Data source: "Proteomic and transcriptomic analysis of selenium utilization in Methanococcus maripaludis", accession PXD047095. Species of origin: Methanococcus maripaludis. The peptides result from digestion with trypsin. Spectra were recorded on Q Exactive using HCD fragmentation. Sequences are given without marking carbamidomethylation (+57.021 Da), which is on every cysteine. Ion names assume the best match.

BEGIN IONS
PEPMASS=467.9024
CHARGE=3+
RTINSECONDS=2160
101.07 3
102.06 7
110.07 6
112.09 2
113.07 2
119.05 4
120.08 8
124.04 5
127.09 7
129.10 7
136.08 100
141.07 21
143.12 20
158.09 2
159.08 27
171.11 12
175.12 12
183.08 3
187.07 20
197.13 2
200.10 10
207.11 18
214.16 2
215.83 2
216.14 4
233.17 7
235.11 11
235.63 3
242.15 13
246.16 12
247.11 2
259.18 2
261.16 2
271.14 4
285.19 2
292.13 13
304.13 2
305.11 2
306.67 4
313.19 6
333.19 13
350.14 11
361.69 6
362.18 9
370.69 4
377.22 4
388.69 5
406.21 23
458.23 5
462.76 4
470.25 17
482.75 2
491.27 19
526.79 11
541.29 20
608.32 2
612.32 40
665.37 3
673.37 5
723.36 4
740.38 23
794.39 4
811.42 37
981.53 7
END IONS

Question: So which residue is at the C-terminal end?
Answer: R = arginine.

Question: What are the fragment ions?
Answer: 175.12 -> y1 +R, 246.16 -> y2 +A, 333.19 -> y3 +S, 470.25 -> y4 +H, 235.63 -> y4++, 541.29 -> y5 +A, 612.32 -> y6 +A, 306.67 -> y6++, 740.38 -> y7 +Q, 370.69 -> y7++, 811.42 -> y8 +A, 406.21 -> y8++, 462.76 -> y9++ +I, 981.53 -> y10 +G, 491.27 -> y10++, 526.79 -> y11++ +A, 608.32 -> y12++ +Y, 187.07 -> b2 +GE, 350.14 -> b3 +Y, 158.09 -> y1-NH3, 723.36 -> y7-NH3, 361.69 -> y7-H2O++, 362.18 -> y7-NH3++, 794.39 -> y8-NH3, 482.75 -> y10-NH3++, 159.08 -> a2, 143.12 -> internal GI-CO, 171.11 -> internal GI, 200.10 -> internal AQ, 207.11 -> internal YA-CO, 235.11 -> internal YA, 242.15 -> internal AGI, 271.14 -> internal AQA, 292.13 -> internal YAG, 313.19 -> internal IAQ, 101.07 -> imm Q, 102.06 -> imm E, 110.07 -> imm H, 112.09 -> imm R-NH3, 136.08 -> imm Y

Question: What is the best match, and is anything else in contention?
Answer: GEYAGIAQAAHSAR, probability 99%

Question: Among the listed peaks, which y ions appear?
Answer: y1, y2, y3, y4, y5, y6, y7, y8, y9, y10, y11 and y12.

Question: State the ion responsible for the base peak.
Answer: Peak m/z 136.08 -> imm Y: the immonium ion of tyrosine.

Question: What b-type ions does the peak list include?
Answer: b2 and b3.